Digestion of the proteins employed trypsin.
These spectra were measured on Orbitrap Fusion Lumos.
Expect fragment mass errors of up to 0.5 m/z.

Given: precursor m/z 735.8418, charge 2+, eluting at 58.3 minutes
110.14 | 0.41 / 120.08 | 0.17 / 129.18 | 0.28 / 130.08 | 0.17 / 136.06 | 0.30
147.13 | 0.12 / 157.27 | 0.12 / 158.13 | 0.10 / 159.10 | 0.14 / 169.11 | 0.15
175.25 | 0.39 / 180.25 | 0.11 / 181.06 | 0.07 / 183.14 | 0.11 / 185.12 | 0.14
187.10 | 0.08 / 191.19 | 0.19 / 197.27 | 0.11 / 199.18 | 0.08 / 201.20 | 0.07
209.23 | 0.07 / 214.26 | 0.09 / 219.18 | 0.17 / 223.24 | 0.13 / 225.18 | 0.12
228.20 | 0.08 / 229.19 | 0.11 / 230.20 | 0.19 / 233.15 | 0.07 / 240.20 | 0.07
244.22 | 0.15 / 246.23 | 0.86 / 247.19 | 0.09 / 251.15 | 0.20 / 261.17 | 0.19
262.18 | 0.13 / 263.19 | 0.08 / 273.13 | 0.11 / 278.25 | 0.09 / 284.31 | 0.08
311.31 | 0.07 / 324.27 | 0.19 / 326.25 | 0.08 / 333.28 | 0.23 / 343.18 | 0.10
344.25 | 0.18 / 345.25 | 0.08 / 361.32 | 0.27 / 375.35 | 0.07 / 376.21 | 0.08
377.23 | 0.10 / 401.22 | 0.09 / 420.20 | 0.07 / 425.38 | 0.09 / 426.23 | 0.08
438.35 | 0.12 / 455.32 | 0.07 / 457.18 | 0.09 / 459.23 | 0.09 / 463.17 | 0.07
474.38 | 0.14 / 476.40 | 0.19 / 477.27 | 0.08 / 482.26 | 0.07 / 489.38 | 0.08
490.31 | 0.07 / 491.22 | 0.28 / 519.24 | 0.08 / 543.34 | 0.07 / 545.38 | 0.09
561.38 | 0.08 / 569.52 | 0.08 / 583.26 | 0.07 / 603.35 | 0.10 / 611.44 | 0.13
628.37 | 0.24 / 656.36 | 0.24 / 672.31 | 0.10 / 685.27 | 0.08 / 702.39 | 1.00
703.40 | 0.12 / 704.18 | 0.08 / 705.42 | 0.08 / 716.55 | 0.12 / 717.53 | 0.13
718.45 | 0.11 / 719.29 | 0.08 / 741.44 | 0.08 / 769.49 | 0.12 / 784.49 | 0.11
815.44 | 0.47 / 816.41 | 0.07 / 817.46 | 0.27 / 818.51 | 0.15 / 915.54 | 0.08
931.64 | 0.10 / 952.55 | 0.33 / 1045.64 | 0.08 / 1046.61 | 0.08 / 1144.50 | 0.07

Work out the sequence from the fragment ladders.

Precursor m/z = 735.8418, charge = 2+, neutral mass = 1469.669 Da.

The y series goes from the C-terminus, and its starting value is water plus a proton (19.018):
y1 175.25: +156.23 = R
y2 246.23: +70.98 = A
y3 361.32: +115.09 = D
y4 476.40: +115.08 = D
y6 702.39: +225.99 = a gap that could be E + P, or L/I + L/I
y7 815.44: +113.05 = L/I
y8 952.55: +137.11 = H
The gap from the last y ion to the whole peptide (MH+) is 518.13, which corresponds to a stretch that the mass alone does not identify

From a start of one proton (1.007), the b ions read from the N-terminal end:
b2 219.18: +218.17 = a gap that could be A + F, or A + M(+15.99), or M + S
b3 333.28: +114.10 = N
b4 519.24: +185.96 = W
b5 656.36: +137.12 = H
b6 769.49: +113.13 = L/I

Combined: [218.17]NWHL[225.99]DDAR. These steps give only the mass of each gap. L is written for L/I.

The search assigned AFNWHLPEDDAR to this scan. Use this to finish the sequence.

AF weighs 218.106, for the gap of 218.17.
PE weighs 226.095, for the gap of 225.99.
Peptide mass: 1469.669 Da (calculated).

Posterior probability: 0.99
Marked peaks: y1 175.25; y2 246.23; y3 361.32; y4 476.40; y6 702.39; y7 815.44; y8 952.55; b2 219.18; b3 333.28; b4 519.24; b5 656.36; b6 769.49; y1-H2O 157.27; y2-H2O 228.20; y2-NH3 229.19; y3-NH3 344.25; y4-NH3 459.23; b2-H2O 201.20; a2 191.19; a5 628.37; Imm-H 110.14; Imm-F 120.08; Imm-W 159.10; y4 iso1 477.27; y6 iso1 703.40; y7 iso1 816.41